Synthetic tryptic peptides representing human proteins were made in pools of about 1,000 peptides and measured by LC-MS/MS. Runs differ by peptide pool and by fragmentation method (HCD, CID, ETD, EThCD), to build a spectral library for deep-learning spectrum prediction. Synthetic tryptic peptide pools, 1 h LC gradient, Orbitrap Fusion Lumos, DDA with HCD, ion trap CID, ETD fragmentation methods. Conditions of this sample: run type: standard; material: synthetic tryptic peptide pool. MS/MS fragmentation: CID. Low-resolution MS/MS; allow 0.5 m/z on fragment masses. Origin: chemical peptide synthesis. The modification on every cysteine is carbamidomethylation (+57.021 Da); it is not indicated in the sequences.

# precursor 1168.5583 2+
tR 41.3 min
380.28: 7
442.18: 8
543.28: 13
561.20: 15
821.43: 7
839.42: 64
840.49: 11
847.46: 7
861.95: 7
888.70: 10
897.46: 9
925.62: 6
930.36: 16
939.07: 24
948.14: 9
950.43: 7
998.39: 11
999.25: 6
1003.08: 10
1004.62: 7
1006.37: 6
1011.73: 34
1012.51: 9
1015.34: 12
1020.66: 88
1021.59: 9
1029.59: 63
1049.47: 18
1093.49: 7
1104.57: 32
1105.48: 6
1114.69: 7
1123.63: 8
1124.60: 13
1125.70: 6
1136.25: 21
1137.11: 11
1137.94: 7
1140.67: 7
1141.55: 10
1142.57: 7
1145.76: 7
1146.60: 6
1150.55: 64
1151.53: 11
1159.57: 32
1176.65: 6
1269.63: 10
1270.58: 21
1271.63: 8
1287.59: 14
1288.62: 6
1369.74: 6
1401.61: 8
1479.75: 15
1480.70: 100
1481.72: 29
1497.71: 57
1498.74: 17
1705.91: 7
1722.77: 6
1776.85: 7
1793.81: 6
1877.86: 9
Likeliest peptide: QPIFSQYASHQPLPQATYPY
Confidence: 90%
Lower-ranked matches: -
Calculated monoisotopic mass: 2335.1273 Da | Intensity explained: 64% | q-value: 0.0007 | Measured neutral mass: 2335.102 Da | Cleavage: one end was not made by the enzyme
Fragment assignments: 442.18 -> y3, 543.28 -> y4, 821.43 -> y7-H2O, 839.42 -> y7, 840.49 -> y7 isotope, 847.46 -> b7-NH3, 861.95 -> b15++, 897.46 -> b16++, 939.07 -> b17-H2O++, 948.14 -> b17++, 1004.62 -> b9-H2O, 1020.66 -> b18-H2O++, 1029.59 -> b18++, 1049.47 -> y9, 1104.57 -> y19++, 1141.55 -> b10-H2O, 1269.63 -> b11-H2O, 1270.58 -> b11-NH3, 1271.63 -> b11-NH3 isotope, 1287.59 -> b11, 1288.62 -> b11 isotope, 1401.61 -> y12, 1479.75 -> b13-H2O, 1480.70 -> b13-NH3, 1481.72 -> b13-NH3 isotope, 1497.71 -> b13, 1498.74 -> b13 isotope, 1705.91 -> b15-NH3, 1722.77 -> b15, 1776.85 -> b16-NH3, 1793.81 -> b16, 1877.86 -> b17-NH3